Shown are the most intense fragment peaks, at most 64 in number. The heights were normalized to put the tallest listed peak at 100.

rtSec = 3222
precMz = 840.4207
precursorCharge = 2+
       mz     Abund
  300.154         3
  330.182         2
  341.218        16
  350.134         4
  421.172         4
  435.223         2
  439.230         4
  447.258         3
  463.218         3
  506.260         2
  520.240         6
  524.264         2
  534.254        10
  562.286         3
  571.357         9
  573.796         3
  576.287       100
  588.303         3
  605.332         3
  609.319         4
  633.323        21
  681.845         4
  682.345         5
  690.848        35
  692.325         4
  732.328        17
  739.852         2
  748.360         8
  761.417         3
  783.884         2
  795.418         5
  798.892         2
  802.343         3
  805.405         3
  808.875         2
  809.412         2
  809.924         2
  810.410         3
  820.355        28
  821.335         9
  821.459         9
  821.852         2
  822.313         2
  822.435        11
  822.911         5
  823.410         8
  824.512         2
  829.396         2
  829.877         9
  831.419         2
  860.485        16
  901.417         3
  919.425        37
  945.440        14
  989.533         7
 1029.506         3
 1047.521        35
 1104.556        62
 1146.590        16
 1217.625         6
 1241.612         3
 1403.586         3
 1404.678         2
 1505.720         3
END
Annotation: 439.230 (y3 +YTR), 576.287 (y4 +H), 820.355 (y6 +ED), 919.425 (y7 +V), 1047.521 (y8 +K), 524.264 (y8²⁺), 1146.590 (y9 +V), 573.796 (y9²⁺), 1217.625 (y10 +A), 609.319 (y10²⁺), 690.848 (y11²⁺ +Y), 748.360 (y12²⁺ +D), 783.884 (y13²⁺ +A), 300.154 (b3 +LAD), 463.218 (b4 +Y), 534.254 (b5 +A), 633.323 (b6 +V), 761.417 (b7 +K), 860.485 (b8 +V), 989.533 (b9 +E), 1104.556 (b10 +D), 1241.612 (b11 +H), 1404.678 (b12 +Y), 1505.720 (b13 +T), 802.343 (y6-H2O), 901.417 (y7-H2O), 1029.506 (y8-H2O), 681.845 (y11-H2O²⁺), 739.852 (y12-NH3²⁺), 435.223 (a4), 506.260 (a5), 605.332 (a6), 831.419 (precursor-H2O²⁺), 350.134 (int. ADY), 421.172 (int. ADYA), 682.345 (y11-H2O²⁺ 13C)
Top hit: LADYAVKVEDHYTR
How sure: very strong, 99%
Competing matches: none in contention
Modifications: none
Monoisotopic mass: 1678.8315 Da
Mass error: -2.8 ppm
Share of listed intensity explained: 74%
Bonds covered: 13 of 13
Neutral mass: 1678.827 Da
Residues the ladder does not order: none

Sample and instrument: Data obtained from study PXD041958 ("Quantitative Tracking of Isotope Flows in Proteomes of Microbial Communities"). Sample details: organism: acid mine drainage microbial community; material: biofilm; time: time point 0; setting: laboratory bioreactor, 40 °C, aerobic. The protease used was trypsin. How were the spectra acquired? On LTQ Orbitrap Velos, using CID.